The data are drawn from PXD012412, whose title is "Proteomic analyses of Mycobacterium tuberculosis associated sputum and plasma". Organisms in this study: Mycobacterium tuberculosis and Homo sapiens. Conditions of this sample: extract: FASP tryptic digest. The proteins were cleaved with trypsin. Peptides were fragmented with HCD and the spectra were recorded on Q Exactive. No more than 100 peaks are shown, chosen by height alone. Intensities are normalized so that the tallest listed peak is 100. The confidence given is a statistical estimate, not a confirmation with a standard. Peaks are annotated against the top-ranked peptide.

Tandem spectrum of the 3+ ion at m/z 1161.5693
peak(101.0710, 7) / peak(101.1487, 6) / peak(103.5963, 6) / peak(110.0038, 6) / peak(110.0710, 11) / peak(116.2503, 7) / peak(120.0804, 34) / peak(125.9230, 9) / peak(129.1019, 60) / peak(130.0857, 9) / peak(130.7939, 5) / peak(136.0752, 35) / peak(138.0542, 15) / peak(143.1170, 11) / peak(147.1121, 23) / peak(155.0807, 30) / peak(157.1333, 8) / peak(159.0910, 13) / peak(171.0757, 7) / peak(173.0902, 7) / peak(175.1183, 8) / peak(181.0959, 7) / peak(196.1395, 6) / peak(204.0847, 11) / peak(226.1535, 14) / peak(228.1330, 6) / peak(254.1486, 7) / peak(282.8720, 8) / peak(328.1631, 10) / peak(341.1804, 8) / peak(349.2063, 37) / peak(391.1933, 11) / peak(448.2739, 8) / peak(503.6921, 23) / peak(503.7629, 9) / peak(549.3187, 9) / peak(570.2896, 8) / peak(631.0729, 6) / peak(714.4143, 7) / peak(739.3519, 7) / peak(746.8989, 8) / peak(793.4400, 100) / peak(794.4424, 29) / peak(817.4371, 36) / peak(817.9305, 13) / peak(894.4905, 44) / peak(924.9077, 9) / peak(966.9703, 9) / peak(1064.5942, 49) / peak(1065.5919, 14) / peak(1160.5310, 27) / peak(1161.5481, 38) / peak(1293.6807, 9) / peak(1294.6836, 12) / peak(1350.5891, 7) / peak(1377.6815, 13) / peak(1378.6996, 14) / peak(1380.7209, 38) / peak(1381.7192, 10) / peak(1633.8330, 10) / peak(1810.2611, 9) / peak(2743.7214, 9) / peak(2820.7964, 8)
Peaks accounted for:
793.4400 → y7
129.1019 → y1-H2O
1064.5942 → y10
894.4905 → y8
1380.7209 → y13
349.2063 → y3
817.4371 → y16++
136.0752 → imm(Y)
120.0804 → imm(F)
155.0807 → int(PG)
794.4424 → y7 13C
147.1121 → y1
1065.5919 → y10 13C
1294.6836 → y12 13C
391.1933 → b3
1381.7192 → y13 13C
130.0857 → y1-NH3
549.3187 → y5
1293.6807 → y12
448.2739 → y4
341.1804 → int(PGVS)
101.0710 → imm(Q)
173.0902 → int(AT)
254.1486 → int(PGV)
Leading candidate: KFDFQGTCNYVLATTGCPGVSTQGLTPFTVTTK (probable, 90%)
Monoisotopic mass: 3481.6898 Da
Mass error: -1.1 ppm
Intensity explained: 61%
Protein match: IgGFc-binding protein (FCGBP, Q9Y6R7)
Taxon: Homo sapiens
Neutral mass: 3481.686 Da